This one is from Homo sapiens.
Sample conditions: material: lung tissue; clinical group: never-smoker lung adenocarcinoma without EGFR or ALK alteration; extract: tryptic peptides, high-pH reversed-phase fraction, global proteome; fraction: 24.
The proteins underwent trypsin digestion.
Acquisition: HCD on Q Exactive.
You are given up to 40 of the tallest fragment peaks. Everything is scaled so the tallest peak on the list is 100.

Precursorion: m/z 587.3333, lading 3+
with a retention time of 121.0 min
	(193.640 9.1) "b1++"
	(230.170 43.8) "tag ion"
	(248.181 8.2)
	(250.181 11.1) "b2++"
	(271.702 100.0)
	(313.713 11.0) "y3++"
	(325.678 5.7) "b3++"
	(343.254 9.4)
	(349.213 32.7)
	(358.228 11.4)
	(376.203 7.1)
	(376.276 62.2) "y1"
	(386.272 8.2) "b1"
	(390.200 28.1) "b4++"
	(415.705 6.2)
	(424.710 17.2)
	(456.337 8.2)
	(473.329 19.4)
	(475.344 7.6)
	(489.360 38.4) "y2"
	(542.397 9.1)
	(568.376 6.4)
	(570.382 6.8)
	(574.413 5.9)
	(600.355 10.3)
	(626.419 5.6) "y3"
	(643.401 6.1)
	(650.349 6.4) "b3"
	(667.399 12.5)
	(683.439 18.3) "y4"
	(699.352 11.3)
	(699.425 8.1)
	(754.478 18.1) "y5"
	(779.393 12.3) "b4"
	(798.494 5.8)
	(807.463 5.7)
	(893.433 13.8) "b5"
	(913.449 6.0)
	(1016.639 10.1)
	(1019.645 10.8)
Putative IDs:
  (+229.16)-RLC(+47.98)ENIAGHLK(+229.16), 90%
PTMs: a TMT 6/10/11-plex tag on the N-terminus, trioxidation on C3 and a TMT 6/10/11-plex tag on K11; Chemical formula: C69[13C]8H132N20[15N]2O22S; Monoisotopic mass: 1758.9816 Da; Mass error: -2.0 ppm; Bond coverage: 10 of 10; Measured neutral mass: 1758.978 Da